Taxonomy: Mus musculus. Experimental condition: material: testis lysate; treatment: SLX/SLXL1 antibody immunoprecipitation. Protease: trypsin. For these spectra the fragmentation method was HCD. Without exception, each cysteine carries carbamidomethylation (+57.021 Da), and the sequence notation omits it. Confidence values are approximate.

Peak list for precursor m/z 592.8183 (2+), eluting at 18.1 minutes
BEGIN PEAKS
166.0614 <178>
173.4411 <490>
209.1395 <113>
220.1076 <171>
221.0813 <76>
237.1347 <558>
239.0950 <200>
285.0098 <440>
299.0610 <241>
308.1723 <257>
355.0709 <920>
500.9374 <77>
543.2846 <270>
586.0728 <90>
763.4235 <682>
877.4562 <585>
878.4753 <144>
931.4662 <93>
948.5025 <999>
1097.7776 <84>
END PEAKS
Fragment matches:
763.4235,y6
948.5025,y8
543.2846,y9^2
237.1347,b2
308.1723,b3
209.1395,a2
Proposed sequence: VHANPHERPK (strong)
Chemical formula: C51H81N19O14; Calculated mass: 1183.6210 Da; Error: +0.9 ppm; Matched intensity: 43%; Bonds covered: 4 of 9; Protein match: Apoptotic chromatin condensation inducer in the nucleus (Acin1, Q9JIX8); Location: 619-628; Taxon: Mus musculus; Residues the ladder does not order: P5-K10